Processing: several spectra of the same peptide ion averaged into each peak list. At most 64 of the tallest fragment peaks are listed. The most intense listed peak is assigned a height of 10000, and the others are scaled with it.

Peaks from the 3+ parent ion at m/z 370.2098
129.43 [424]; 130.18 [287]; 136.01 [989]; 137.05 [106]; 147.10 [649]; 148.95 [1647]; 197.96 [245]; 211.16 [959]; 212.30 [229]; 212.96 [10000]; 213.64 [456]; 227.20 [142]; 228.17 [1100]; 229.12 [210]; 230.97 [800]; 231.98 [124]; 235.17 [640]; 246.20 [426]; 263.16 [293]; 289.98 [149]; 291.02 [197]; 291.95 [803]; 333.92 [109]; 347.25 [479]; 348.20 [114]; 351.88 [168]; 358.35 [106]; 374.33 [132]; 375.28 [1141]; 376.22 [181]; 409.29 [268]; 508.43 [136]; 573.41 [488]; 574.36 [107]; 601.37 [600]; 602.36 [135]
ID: ARFPEVYVK - near certain
Mods: none; Elemental formula: C53H81N13O13; Explained intensity: 29%; Bond coverage: 5 of 8
Fragment annotation: 147.10 y1; 246.20 y2; 409.29 y3; 375.28 b3; 601.37 b5; 130.18 y1-NH3; 211.16 b2-NH3; 347.25 a3; 228.17 b2 or y2-H2O; 136.01 Imm-Y; 376.22 b3+i; 602.36 b5+i

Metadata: Sample source (organism): Zea mays. Fragmentation technique: HCD. The fragment scans are low resolution (about ±0.5 m/z).